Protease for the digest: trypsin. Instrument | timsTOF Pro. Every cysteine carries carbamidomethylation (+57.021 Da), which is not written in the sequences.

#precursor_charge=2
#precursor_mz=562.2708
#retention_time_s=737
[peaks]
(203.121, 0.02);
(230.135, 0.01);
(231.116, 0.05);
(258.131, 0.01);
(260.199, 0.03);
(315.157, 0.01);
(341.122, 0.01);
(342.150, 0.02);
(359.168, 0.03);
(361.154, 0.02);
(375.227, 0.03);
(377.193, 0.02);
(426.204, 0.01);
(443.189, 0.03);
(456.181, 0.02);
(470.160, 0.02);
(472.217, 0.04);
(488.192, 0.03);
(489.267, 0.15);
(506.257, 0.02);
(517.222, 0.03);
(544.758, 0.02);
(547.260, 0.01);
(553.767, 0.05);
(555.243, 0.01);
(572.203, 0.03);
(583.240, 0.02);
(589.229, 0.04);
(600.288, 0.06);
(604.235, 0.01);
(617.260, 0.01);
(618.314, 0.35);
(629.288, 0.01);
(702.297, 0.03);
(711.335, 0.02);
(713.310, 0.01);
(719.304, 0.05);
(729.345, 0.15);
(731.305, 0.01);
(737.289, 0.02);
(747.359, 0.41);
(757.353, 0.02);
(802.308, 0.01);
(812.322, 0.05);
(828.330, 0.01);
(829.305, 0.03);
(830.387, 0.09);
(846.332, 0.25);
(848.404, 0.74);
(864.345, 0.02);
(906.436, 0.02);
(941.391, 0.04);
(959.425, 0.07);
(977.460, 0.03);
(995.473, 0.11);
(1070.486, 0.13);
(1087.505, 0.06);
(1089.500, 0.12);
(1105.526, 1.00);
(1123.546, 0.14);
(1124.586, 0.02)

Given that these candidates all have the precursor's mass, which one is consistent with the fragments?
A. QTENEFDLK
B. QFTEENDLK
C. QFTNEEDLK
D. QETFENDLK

B, which is QFTEENDLK.

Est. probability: 0.99
Peak labels: y7 = 848.404, y6 = 747.359, y5 = 618.314, b7-H2O = 846.332, y6-H2O = 729.345, y4 = 489.267, y8 = 995.473, y7-H2O = 830.387, b8-H2O = 959.425, y8-H2O = 977.460, y2 = 260.199, y3 = 375.227, b7 = 864.345, b6-H2O = 731.305, b5-H2O = 617.260